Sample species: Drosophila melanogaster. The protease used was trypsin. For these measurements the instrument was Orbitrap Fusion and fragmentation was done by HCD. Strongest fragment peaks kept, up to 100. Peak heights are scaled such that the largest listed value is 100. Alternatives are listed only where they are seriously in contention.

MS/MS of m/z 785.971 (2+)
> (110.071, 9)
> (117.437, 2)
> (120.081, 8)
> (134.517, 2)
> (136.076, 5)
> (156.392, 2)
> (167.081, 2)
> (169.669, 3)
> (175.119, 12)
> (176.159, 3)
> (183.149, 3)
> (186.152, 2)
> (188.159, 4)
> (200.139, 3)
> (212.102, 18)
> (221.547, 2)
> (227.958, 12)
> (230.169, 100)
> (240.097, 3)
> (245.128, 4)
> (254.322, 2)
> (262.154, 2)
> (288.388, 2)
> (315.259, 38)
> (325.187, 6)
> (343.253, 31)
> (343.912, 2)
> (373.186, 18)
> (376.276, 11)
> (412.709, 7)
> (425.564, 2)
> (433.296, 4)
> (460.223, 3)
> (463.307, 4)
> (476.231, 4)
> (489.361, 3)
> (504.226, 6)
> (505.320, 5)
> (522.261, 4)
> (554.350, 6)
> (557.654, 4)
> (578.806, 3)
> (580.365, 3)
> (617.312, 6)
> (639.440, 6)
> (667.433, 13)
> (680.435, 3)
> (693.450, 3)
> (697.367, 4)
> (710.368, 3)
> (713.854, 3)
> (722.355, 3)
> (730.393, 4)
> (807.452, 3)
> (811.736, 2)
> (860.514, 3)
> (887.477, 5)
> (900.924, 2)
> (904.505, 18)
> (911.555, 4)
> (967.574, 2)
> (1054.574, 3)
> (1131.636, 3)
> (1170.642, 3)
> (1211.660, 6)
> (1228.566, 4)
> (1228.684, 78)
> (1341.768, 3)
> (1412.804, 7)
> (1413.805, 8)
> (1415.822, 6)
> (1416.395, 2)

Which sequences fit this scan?
(tmt)-IPNIPFQMLLR
Probability correct: 99%

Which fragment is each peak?
mz,ion
120.081,imm F
175.119,y1
230.169,cleaved tag
315.259,a1
325.187,internal PNI
343.253,b1
373.186,internal PFQ
504.226,internal PFQM
554.350,b3
617.312,internal PFQML
639.440,a4
667.433,b4
697.367,internal PNIPFQ
730.393,internal PFQMLL
807.452,y6
887.477,y7-NH3
904.505,y7
911.555,b6
1131.636,y9
1170.642,b8
1211.660,y10-NH3
1228.684,y10